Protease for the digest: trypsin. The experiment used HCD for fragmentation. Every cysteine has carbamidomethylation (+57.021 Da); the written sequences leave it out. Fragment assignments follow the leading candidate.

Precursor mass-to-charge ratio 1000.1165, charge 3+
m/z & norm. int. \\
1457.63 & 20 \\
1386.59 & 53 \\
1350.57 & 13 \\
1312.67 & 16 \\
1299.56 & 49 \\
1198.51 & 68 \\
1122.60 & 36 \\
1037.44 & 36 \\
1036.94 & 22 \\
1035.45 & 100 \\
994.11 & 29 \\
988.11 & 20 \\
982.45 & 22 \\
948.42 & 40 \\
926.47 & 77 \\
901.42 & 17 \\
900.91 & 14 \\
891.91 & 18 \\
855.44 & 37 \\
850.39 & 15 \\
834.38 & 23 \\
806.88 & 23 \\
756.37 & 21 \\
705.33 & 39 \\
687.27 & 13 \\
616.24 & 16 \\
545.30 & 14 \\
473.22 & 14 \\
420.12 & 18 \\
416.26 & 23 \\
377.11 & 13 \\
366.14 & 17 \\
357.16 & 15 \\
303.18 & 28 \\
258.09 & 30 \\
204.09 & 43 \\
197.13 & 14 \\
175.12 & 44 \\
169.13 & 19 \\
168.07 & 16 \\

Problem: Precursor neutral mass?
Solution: First m/z − 1.00728, then × 3: 2997.328 Da.

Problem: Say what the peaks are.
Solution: 1035.45 = y8+ | 926.47 = b9+ | 1198.51 = y9+ | 1386.59 = y11+ | 1299.56 = y10+ | 175.12 = y1+ | 948.42 = y7+ | 705.33 = y5+ | 855.44 = b8+ | 1037.44 = y18++ iso1 | 1122.60 = b11+ | 258.09 = int PC | 994.11 = precursor-H2O+++ | 303.18 = y2+ | 834.38 = y6+ | 806.88 = b16++ | 416.26 = y3+ | 982.45 = b19++ | 1036.94 = y18++ | 756.37 = b7+ | 1457.63 = y12+ | 169.13 = int PV-CO | 420.12 = int CGSD | 891.91 = b18-H2O++ | 901.42 = b18++ iso1 | 616.24 = int PVCGSD | 357.16 = int PVC | 850.39 = b17++ | 473.22 = b4+ | 545.30 = y4+ | 197.13 = int PV | 900.91 = b18++

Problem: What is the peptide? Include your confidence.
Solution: KSPCPSVVAPVCGSDASTYSNECELQR (confidence 99%)

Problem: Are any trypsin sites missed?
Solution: 1, on the C-terminal side of K1.

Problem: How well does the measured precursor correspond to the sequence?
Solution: Against the calculated m/z of 1000.1162, the error is +0.3 ppm.